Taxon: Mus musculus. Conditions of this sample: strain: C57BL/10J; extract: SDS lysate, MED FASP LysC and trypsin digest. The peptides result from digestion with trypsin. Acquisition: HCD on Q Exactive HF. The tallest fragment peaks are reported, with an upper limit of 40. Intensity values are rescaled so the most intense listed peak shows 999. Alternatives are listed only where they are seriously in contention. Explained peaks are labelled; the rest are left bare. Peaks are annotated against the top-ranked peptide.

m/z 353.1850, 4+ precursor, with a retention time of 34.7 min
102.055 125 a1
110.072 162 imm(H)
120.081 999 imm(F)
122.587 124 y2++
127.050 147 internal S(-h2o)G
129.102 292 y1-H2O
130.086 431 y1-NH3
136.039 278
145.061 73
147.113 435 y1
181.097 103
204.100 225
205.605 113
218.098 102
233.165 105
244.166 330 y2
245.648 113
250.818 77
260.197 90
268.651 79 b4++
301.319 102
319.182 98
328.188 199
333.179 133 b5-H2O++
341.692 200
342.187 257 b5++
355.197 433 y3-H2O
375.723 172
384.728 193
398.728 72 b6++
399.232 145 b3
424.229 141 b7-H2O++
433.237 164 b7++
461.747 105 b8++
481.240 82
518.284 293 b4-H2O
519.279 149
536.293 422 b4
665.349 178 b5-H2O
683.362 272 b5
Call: ELRHFIS(-h2o)GDEPK - 0.75 / ELRHFISGD(-h2o)EPK - 0.10
These differ only in where the modification sits.
From protein: 2',3'-cyclic-nucleotide 3'-phosphodiesterase (Cnp, P16330)
Observed mass: 1408.711 Da